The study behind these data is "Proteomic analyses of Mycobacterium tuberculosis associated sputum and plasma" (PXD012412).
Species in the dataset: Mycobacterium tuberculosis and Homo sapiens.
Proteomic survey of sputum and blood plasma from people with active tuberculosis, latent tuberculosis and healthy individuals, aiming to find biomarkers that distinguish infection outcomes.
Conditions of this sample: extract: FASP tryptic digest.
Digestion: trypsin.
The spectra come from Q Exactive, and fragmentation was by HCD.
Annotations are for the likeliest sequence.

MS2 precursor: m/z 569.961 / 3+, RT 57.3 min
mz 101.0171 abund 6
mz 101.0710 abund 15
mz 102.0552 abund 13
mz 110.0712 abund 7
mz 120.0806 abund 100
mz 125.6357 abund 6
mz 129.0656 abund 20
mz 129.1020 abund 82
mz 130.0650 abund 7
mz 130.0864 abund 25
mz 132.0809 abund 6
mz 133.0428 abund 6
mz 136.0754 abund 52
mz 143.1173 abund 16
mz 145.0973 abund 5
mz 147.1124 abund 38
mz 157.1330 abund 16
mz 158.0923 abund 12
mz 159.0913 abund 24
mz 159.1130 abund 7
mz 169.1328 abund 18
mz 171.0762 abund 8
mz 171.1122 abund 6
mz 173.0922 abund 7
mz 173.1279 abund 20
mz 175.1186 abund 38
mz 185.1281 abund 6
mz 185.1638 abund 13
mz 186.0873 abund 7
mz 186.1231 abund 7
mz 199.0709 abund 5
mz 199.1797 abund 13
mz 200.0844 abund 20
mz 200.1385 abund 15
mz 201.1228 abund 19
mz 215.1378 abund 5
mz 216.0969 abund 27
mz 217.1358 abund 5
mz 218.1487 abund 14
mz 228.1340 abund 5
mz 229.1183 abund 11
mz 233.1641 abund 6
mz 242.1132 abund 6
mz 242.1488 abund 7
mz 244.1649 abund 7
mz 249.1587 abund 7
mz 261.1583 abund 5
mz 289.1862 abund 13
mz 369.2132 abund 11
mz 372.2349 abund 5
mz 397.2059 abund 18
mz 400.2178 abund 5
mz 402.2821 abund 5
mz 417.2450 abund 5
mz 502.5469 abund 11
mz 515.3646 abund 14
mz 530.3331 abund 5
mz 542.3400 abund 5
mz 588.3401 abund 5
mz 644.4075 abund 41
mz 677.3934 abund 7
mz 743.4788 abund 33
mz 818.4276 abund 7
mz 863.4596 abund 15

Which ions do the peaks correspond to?
y1 +K = 147.1124, y2 +A = 218.1487, y3 +A = 289.1862, y3^2 = 145.0973, y4 +Q = 417.2450, y5 +L = 530.3331, y6 +F = 677.3934, b2 +TN = 216.0969, y1-H2O = 129.1020, y1-NH3 = 130.0864, y2-H2O = 200.1385, y2-NH3 = 201.1228, y4-NH3 = 400.2178, b2-NH3 = 199.0709, imm Q = 101.0710, imm E = 102.0552, imm F = 120.0806, imm W = 159.0913

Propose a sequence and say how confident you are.
TNAETAKEWFLQAAK
Confidence: 99%